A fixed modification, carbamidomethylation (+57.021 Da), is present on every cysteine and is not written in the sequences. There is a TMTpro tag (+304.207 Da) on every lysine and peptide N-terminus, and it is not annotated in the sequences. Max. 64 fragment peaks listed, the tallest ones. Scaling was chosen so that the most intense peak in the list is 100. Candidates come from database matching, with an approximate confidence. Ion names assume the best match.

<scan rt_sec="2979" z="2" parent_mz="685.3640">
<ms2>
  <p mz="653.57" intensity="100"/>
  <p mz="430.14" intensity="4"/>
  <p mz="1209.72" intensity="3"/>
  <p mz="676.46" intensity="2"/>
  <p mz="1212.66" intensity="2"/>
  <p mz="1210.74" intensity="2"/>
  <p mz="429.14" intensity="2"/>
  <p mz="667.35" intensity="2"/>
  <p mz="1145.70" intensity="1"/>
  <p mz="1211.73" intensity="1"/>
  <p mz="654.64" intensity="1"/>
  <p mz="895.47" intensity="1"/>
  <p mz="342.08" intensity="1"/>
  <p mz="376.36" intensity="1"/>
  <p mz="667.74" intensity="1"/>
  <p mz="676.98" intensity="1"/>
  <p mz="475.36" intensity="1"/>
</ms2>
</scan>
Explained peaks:
- 676.46: precursor-18(2+)
Rank 1: AVVM[Oxidation]ISCNR
Match probability: 90%
Alternative assignments: n/a
Elemental formula: C50[13C]7H101N15[15N]2O17S2
Calculated mass: 1368.7178 Da
Mass error: -3.2 ppm
Share of listed intensity explained: 2%
Bond coverage: 0 of 8
Organism: Homo sapiens
Measured neutral mass: 1368.713 Da
Order taken from the database: A1-R9

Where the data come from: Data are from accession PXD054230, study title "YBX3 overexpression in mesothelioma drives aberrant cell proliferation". Taxon: Homo sapiens. Sample conditions: material: cultured cells; extract: OOPS interface (RNA-bound proteins); mixed conditions: mesothelioma patient-derived cell lines 7T, 8T, 13T and healthy primary control cells. The digest was prepared with trypsin. Recorded with CID fragmentation (instrument: Orbitrap Fusion Lumos). Expect fragment mass errors of up to 0.5 m/z.